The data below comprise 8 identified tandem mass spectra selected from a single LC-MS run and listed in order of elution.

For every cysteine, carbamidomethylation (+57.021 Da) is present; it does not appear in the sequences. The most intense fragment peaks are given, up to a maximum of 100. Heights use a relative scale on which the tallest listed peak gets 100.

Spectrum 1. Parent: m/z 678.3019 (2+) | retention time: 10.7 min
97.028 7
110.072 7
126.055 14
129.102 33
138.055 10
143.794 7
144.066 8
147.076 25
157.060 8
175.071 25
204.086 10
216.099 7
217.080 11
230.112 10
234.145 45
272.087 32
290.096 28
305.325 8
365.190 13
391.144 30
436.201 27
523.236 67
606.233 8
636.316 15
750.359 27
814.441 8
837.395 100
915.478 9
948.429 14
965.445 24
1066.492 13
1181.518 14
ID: SSDTQSNISSDSK
Certainty: 99%
Theoretical neutral mass: 1354.5848 Da
Precursor error: +3.3 ppm
Explained intensity: 83%
Backbone bonds with an ion: 9 of 12
Annotated peaks: 129.102 [y1-18], 147.076 [a2], 157.060 [b2-18], 175.071 [b2], 217.080 [int. DT], 230.112 [int. TQ], 234.145 [y2], 272.087 [b3-18], 290.096 [b3], 391.144 [b4], 436.201 [y4], 523.236 [y5], 606.233 [b6], 636.316 [y6], 750.359 [y7], 837.395 [y8], 948.429 [y9-17], 965.445 [y9], 1066.492 [y10], 1181.518 [y11]

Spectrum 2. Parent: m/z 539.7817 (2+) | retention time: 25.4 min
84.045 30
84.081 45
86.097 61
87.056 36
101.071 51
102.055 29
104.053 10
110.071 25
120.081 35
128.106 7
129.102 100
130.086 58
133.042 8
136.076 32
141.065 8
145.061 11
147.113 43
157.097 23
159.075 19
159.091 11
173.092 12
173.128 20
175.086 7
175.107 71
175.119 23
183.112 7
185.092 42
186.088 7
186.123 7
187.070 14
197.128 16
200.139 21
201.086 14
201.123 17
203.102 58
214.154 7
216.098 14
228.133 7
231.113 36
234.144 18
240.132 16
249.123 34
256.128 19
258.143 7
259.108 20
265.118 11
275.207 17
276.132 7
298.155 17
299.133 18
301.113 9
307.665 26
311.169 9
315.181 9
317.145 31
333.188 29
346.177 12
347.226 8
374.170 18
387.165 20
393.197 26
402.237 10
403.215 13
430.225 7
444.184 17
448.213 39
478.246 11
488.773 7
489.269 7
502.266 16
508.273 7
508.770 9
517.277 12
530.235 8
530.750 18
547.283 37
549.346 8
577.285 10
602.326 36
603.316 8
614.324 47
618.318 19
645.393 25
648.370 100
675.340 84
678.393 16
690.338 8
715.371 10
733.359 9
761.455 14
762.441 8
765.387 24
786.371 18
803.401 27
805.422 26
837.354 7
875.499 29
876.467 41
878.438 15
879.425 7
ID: TTACGGALISK
Certainty: 99%
Theoretical neutral mass: 1077.5488 Da
Precursor error: +0.0 ppm
Explained intensity: 29%
Backbone bonds with an ion: 6 of 10
Annotated peaks: 84.081 [Imm-K-17], 86.097 [Imm-L/I], 129.102 [y1-18], 130.086 [y1-17], 133.042 [Imm-C(cam)], 147.113 [y1], 175.107 [a2], 185.092 [b2-18], 186.088 [int. GGA], 203.102 [b2], 234.144 [y2], 256.128 [b3-18], 347.226 [y3], 403.215 [y8(2+)], 430.225 [y9-17(2+)], 645.393 [y7], 805.422 [y8], 876.467 [y9]
Probably mixed in: EFQGAVDSAR/2 at m/z 540.26, with 175.119 [y1], 333.188 [y3], 448.213 [y4], 547.283 [y5], 618.318 [y6], 675.340 [y7], 803.401 [y8]

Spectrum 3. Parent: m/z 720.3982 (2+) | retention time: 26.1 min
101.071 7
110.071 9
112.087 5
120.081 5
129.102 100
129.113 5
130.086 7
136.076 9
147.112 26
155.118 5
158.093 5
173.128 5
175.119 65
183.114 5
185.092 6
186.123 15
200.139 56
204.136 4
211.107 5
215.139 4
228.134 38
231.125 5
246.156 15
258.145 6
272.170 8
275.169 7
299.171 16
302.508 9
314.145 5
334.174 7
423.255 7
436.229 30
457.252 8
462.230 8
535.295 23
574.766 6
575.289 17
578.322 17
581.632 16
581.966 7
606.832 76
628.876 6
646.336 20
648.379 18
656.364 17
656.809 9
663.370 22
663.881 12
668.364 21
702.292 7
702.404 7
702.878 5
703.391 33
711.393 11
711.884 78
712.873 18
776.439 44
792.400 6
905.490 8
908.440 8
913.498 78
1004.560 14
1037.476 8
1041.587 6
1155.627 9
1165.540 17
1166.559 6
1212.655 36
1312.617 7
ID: NLGGGKHQLVFNR
Certainty: 99%
Theoretical neutral mass: 1438.7793 Da
Precursor error: +1.7 ppm
Explained intensity: 59%
Backbone bonds with an ion: 10 of 12
Annotated peaks: 101.071 [Imm-Q], 110.071 [Imm-H], 112.087 [Imm-R-17], 120.081 [Imm-F], 129.113 [Imm-R], 158.093 [y1-17], 175.119 [y1], 186.123 [int. GK], 200.139 [a2], 211.107 [b2-17], 228.134 [b2], 436.229 [y3], 457.252 [y7(2+)], 535.295 [y4], 578.322 [y10(2+)], 606.832 [y11(2+)], 646.336 [b7-18], 648.379 [y5], 663.370 [y12(2+)], 711.393 [precursor-18(2+)], 711.884 [precursor-17(2+)], 776.439 [y6], 792.400 [b8], 905.490 [b9], 913.498 [y7], 1004.560 [b10], 1041.587 [y8], 1155.627 [y10], 1212.655 [y11]

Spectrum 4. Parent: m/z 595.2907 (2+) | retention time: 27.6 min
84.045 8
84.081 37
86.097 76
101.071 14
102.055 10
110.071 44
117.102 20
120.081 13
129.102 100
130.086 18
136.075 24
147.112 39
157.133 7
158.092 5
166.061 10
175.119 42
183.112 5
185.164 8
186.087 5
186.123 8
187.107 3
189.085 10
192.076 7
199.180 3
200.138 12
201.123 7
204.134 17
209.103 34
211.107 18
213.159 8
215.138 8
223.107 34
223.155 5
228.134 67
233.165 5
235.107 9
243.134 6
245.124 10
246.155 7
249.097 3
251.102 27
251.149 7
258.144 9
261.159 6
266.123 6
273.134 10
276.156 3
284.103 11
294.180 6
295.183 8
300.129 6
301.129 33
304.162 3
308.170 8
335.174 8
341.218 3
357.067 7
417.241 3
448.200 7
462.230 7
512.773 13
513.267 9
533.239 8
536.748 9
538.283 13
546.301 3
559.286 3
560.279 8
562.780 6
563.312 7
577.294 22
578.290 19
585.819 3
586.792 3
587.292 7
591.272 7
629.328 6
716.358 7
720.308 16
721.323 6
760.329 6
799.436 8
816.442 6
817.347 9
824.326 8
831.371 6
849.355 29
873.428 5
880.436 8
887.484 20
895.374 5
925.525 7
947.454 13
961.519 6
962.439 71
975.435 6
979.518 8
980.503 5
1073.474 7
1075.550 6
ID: VQLEEESEAR
Certainty: 99%
Theoretical neutral mass: 1188.5622 Da
Precursor error: +3.9 ppm
Explained intensity: 30%
Backbone bonds with an ion: 7 of 9
Annotated peaks: 84.045 [Imm-E-18], 86.097 [Imm-L/I], 101.071 [Imm-Q], 102.055 [Imm-E], 158.092 [y1-17], 175.119 [y1], 200.138 [a2], 211.107 [b2-17], 228.134 [b2], 246.155 [y2], 341.218 [b3], 462.230 [y4], 536.748 [y9-18(2+)], 591.272 [y5], 720.308 [y6], 849.355 [y7], 962.439 [y8], 1073.474 [y9-17]

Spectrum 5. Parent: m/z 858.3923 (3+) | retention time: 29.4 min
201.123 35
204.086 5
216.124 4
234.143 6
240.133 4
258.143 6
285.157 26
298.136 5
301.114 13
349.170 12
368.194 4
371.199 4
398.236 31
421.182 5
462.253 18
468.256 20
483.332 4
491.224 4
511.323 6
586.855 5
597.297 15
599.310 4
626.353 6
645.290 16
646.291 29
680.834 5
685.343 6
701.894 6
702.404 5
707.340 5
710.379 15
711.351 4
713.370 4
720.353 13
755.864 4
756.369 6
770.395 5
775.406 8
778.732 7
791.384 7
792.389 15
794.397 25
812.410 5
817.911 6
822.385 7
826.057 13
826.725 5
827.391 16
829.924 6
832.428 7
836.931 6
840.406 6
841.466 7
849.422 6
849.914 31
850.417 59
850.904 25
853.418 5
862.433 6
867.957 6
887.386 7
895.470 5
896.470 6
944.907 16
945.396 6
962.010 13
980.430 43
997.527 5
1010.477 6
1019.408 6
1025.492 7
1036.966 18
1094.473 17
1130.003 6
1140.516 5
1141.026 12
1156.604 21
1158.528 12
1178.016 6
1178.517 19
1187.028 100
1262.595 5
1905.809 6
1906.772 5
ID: TVGGADIADESAERTDATTDEPHSK
Certainty: 99%
Theoretical neutral mass: 2572.1525 Da
Precursor error: +1.0 ppm
Explained intensity: 36%
Backbone bonds with an ion: 12 of 24
Annotated peaks: 201.123 [b2], 234.143 [y2], 240.133 [b3-18], 258.143 [b3], 301.114 [int. GGAD], 368.194 [b5-18], 371.199 [y3], 468.256 [y4], 597.297 [y5], 685.343 [b8], 887.386 [y16(2+)], 944.907 [y17(2+)], 980.430 [y18(2+)], 1036.966 [y19(2+)], 1094.473 [y20(2+)], 1130.003 [y21(2+)], 1158.528 [y22(2+)], 1178.016 [y23-18(2+)], 1178.517 [y23-17(2+)], 1187.028 [y23(2+)]

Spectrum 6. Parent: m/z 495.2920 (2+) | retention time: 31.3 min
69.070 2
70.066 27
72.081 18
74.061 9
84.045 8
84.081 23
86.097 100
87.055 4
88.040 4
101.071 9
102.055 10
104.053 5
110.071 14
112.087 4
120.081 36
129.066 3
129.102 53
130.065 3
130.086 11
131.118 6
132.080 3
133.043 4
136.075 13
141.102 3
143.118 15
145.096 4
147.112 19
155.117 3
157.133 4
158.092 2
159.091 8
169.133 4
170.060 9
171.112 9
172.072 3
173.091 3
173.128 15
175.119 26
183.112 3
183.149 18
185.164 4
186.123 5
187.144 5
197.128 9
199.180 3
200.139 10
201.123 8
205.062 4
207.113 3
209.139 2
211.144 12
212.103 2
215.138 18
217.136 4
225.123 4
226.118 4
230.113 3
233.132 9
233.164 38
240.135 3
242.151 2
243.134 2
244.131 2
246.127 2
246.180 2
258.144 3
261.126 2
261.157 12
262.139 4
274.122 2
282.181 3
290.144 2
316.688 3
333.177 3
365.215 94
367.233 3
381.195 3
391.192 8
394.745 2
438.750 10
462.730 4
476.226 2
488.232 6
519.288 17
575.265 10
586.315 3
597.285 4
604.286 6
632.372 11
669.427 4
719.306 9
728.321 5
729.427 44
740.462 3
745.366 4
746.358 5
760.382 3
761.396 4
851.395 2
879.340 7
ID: LFPLKSER
Certainty: 99%
Theoretical neutral mass: 988.5706 Da
Precursor error: -1.1 ppm
Explained intensity: 51%
Backbone bonds with an ion: 6 of 7
Annotated peaks: 70.066 [Imm-P], 84.045 [Imm-E-18], 84.081 [Imm-K-17], 86.097 [Imm-L/I], 102.055 [Imm-E], 112.087 [Imm-R-17], 120.081 [Imm-F], 158.092 [y1-17], 175.119 [y1], 183.149 [int. PL-28], 211.144 [int. PL], 233.164 [a2], 261.157 [b2], 316.688 [y5(2+)], 365.215 [y6(2+)], 391.192 [y3], 438.750 [y7(2+)], 519.288 [y4], 632.372 [y5], 729.427 [y6]

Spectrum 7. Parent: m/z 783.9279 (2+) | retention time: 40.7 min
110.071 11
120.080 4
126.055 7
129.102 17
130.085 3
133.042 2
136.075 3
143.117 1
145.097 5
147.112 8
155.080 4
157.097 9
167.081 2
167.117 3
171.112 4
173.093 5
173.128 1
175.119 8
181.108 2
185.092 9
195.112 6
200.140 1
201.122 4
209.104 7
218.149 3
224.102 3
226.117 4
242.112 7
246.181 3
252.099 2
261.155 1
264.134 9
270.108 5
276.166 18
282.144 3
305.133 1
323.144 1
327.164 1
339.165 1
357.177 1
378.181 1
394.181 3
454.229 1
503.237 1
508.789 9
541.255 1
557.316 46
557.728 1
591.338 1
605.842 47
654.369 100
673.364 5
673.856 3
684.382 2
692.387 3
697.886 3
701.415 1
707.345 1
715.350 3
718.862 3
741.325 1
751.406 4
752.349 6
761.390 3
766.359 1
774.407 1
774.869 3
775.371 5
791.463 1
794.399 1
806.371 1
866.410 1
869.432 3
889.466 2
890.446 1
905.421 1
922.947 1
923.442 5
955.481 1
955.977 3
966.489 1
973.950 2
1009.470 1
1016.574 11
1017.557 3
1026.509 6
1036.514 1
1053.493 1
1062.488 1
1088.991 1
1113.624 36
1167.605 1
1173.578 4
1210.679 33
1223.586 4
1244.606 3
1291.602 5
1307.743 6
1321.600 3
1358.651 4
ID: ATSPPPPQVTTTITR
Certainty: 99%
Theoretical neutral mass: 1565.8413 Da
Precursor error: -0.0 ppm
Explained intensity: 64%
Backbone bonds with an ion: 9 of 14
Annotated peaks: 145.097 [a2], 155.080 [b2-18], 157.097 [int. SP-28], 167.081 [int. SP-18], 167.117 [int. PP-28], 173.093 [b2], 173.128 [int. VT-28], 175.119 [y1], 185.092 [int. SP], 195.112 [int. PP], 201.122 [int. VT], 226.117 [int. PQ], 242.112 [b3-18], 264.134 [int. SPP-18], 276.166 [y2], 282.144 [int. SPP], 339.165 [b4-18], 357.177 [b4], 454.229 [b5], 508.789 [y9(2+)], 557.316 [y10(2+)], 605.842 [y11(2+)], 654.369 [y12(2+)], 692.387 [y6], 697.886 [y13(2+)], 791.463 [y7], 1016.574 [y9], 1113.624 [y10], 1210.679 [y11]

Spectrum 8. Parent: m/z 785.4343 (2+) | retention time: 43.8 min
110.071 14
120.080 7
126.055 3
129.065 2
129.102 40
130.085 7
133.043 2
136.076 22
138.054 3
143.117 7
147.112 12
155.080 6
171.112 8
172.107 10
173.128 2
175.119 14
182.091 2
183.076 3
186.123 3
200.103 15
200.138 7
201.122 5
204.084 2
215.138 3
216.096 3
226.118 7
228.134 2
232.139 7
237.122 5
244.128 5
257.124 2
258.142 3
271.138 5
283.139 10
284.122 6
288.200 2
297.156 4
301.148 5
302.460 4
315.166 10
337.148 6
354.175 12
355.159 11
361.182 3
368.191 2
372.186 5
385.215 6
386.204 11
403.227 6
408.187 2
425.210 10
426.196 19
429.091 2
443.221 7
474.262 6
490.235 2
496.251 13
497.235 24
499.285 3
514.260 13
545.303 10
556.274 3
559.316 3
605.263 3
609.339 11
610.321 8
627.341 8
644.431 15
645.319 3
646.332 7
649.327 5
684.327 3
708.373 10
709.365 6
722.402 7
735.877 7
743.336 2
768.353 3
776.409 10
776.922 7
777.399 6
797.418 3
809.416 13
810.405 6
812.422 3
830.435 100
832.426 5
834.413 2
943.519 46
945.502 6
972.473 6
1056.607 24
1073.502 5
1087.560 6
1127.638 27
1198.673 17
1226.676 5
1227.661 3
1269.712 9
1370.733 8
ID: QATAAAILPSSGVQQK
Certainty: 99%
Theoretical neutral mass: 1568.8522 Da
Precursor error: +1.2 ppm
Explained intensity: 63%
Backbone bonds with an ion: 10 of 15
Annotated peaks: 129.102 [y1-18], 130.085 [y1-17], 147.112 [y1], 172.107 [a2], 182.091 [b2-18], 183.076 [b2-17], 200.103 [b2], 200.138 [int. VQ-28], 226.118 [int. ATA-18], 228.134 [int. VQ], 244.128 [int. ATA], 257.124 [int. QQ], 258.142 [y2-17], 283.139 [b3-18], 284.122 [b3-17], 301.148 [b3], 315.166 [int. ATAA], 354.175 [b4-18], 355.159 [b4-17], 372.186 [b4], 385.215 [y3-18], 386.204 [y3-17], 403.227 [y3], 425.210 [b5-18], 426.196 [b5-17], 443.221 [b5], 496.251 [b6-18], 497.235 [b6-17], 514.260 [b6], 556.274 [int. PSSGVQ], 559.316 [y5], 609.339 [b7-18], 610.321 [b7-17], 627.341 [b7], 776.922 [precursor-17(2+)], 812.422 [y8-18], 830.435 [y8], 943.519 [y9], 1056.607 [y10], 1127.638 [y11], 1198.673 [y12], 1269.712 [y13]

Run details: Sample origin: Nasonia vitripennis. Proteomic profiling of heads, legs and testes of Nasonia vitripennis males across four successive pupal stages (white, red-eyed white, bicolor, black nymph), with a focus on testis differentiation. Each tissue and stage was sampled as three independent pools of 64 wasps. The digest was prepared with trypsin. Measurements were performed with Q Exactive HF as the instrument.